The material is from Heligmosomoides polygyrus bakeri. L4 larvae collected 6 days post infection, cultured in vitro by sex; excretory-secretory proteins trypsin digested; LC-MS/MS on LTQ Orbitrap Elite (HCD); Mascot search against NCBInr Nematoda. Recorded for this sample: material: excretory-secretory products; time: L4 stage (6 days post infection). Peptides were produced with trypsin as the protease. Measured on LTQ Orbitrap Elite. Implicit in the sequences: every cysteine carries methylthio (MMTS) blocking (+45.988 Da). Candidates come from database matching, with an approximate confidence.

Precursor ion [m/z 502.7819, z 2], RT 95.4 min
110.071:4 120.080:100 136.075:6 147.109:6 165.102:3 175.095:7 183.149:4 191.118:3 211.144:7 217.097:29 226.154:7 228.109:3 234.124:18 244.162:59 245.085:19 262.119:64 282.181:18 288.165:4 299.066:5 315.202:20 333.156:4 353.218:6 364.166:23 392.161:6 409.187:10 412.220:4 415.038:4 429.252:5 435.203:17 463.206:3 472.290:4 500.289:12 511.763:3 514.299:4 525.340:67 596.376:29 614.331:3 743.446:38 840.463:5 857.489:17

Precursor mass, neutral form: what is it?
1003.549 Da, where the mass equals 2 times (m/z − 1.00728).

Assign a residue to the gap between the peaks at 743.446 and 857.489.
For a gap of 114.043, the match is asparagine (N), with residue mass 114.043.

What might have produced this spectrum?
FNFAPLAPK
Confidence: 99%

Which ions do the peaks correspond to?
120.080 -> immonium F, 183.149 -> internal-PL-CO, 211.144 -> internal-PL, 226.154 -> y2-H2O+, 234.124 -> a2+, 262.119 -> b2+, 282.181 -> internal-APL, 315.202 -> y3+, 333.156 -> internal-NFA, 353.218 -> internal-APLA, 392.161 -> b3-NH3+, 409.187 -> b3+, 429.252 -> y8++, 525.340 -> y5+, 596.376 -> y6+, 743.446 -> y7+, 840.463 -> y8-NH3+, 857.489 -> y8+

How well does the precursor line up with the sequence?
Since the calculated m/z is 502.7818, the error works out to +0.1 ppm.